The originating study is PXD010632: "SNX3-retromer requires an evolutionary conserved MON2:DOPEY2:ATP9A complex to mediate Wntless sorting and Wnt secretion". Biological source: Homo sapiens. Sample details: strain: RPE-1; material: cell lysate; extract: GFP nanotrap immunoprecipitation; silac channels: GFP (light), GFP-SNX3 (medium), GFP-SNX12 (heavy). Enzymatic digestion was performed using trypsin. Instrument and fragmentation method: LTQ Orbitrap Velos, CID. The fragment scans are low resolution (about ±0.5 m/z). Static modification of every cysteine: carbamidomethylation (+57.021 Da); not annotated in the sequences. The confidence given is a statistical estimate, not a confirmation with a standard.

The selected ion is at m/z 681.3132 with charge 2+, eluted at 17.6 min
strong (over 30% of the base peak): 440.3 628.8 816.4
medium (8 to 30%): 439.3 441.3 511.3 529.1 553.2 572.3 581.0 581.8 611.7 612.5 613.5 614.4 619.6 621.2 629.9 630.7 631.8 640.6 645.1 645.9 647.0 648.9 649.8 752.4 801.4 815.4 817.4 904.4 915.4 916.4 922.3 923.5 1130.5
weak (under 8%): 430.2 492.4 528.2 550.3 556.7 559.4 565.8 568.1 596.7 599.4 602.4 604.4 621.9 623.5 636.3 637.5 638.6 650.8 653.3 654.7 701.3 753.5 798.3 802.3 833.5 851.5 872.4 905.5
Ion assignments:
| m/z | ion |
|---|---|
| 440.3 | y4 |
| 511.3 | y5 |
| 612.5 | y6 |
| 816.4 | y8 |
| 915.4 | y9 |
| 1130.5 | y11 |
| 565.8 | y11++ |
| 922.3 | b9 |
| 798.3 | y8-H2O |
| 430.2 | b4-NH3 |
| 528.2 | b5-H2O |
| 529.1 | b5-NH3 |
| 833.5 | b8-H2O |
| 904.4 | b9-H2O |
| 441.3 | y4 isotope |
| 817.4 | y8 isotope |
| 916.4 | y9 isotope |
| 923.5 | b9 isotope |
Leading candidate: CASQVGM(ox)TAPGTR(+10) 0.99
Modified residues: oxidation on M7 and a heavy SILAC label on R13
Theoretical neutral mass: 1360.6103 Da
Precursor error: +1.1 ppm
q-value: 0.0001
From protein: Calponin-2 (CNN2, Q99439)
Stretches of unproven order: C1-A2, S3-Q4, G6-M7, P10-R13